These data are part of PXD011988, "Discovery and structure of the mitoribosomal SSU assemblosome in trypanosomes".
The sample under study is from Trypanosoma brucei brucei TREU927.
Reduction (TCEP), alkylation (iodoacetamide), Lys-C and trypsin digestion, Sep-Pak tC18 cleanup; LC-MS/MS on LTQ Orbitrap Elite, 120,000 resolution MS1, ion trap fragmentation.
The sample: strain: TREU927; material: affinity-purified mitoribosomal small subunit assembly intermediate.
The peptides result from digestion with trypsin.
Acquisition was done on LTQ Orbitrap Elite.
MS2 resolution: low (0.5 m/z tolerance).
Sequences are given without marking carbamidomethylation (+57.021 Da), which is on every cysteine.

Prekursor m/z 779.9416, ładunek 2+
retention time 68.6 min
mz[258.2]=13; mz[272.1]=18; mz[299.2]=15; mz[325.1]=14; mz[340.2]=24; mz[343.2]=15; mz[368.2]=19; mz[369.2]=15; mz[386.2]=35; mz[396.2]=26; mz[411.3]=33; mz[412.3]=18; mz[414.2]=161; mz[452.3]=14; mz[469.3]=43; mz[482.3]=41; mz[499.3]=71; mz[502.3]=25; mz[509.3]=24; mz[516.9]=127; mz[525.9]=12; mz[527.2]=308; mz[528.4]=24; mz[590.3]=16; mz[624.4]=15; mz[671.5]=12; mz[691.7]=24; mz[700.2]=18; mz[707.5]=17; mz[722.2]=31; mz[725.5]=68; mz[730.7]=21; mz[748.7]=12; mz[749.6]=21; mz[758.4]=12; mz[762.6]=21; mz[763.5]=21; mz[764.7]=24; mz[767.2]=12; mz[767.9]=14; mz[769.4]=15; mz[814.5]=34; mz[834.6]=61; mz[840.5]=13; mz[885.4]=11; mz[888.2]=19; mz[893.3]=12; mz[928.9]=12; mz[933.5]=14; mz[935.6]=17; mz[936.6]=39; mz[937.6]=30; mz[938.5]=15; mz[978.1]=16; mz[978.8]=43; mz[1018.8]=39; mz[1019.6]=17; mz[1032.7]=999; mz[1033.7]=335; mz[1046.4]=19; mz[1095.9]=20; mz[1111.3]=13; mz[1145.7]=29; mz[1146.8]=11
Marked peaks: 725.5: y6, 1032.7: y9 +PPL, 516.9: y9^2+, 1145.7: y10 +I, 414.2: b5, 527.2: b6 +I, 834.6: b9 +PPL, 396.2: b5-H2O, 509.3: b6-H2O, 386.2: a5, 499.3: a6, 528.4: b6 13C, 1033.7: y9 13C, 1146.8: y10 13C
Best candidate: DGVAAIPPLPPLGWR (very high, 99%)
Mods: none
Calculated mass: 1557.8667 Da
Explained intensity: 69%
Backbone bonds with an ion: 3 of 14
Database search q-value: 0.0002
Protein: Mitochondrial glycoprotein (Tb11.02.1150, Q386E5)
Location: 94-108
Taxon: Trypanosoma brucei
Neutral mass: 1557.869 Da